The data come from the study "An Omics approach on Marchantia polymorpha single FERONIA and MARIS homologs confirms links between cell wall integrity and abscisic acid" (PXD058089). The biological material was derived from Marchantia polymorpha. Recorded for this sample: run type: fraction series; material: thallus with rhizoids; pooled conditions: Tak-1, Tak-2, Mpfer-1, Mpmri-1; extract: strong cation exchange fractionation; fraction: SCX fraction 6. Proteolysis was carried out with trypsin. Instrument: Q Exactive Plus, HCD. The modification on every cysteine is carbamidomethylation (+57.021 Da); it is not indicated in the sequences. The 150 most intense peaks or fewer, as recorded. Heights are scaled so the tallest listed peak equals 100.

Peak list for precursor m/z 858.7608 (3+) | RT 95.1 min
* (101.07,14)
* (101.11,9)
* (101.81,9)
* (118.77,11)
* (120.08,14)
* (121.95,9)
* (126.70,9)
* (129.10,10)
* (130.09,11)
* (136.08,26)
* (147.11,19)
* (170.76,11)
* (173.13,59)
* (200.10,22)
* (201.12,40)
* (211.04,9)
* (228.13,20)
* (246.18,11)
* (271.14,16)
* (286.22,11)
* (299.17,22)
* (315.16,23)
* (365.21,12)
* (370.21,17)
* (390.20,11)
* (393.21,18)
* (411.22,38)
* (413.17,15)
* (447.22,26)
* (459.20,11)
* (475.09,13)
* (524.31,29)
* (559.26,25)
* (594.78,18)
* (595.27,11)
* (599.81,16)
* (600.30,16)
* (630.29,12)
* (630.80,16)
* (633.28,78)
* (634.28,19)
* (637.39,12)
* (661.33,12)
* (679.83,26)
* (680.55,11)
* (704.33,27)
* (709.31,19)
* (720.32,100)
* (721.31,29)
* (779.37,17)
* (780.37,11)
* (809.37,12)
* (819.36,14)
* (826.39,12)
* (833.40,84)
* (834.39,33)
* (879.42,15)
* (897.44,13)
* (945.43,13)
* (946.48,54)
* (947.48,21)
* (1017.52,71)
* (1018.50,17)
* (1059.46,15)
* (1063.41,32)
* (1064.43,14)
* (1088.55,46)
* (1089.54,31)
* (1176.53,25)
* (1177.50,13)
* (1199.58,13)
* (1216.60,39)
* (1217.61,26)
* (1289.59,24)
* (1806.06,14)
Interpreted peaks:
- 147.11: y1
- 390.20: y3
- 447.22: y4
- 633.28: y6
- 720.32: y7
- 833.40: y8
- 946.48: y9
- 1017.52: y10
- 1088.55: y11
- 1216.60: y12
- 201.12: b2
- 315.16: b3
- 826.39: b8
- 897.44: b9
- 129.10: y1-H2O
- 130.09: y1-NH3
- 1199.58: y12-NH3
- 599.81: y12-H2O^2+
- 709.31: b7-H2O
- 809.37: b8-NH3
- 879.42: b9-H2O
- 173.13: a2
- 200.10: QA internal
- 228.13: IN internal
- 271.14: QAA internal
- 299.17: AVQ internal
- 370.21: AAVQ internal
- 413.17: PDEA internal
- 101.07: immonium Q
- 136.08: immonium Y
- 600.30: y12-H2O^2+ isotope
- 634.28: y6 isotope
- 947.48: y9 isotope
- 1217.61: y12 isotope
Peptide: SINPDEAVAYGAAVQAAILSGEGNEK, almost certain, 99%
Mods: none
Calculated monoisotopic mass: 2573.2609 Da
Explained intensity: 59%
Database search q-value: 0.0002
Observed mass: 2573.261 Da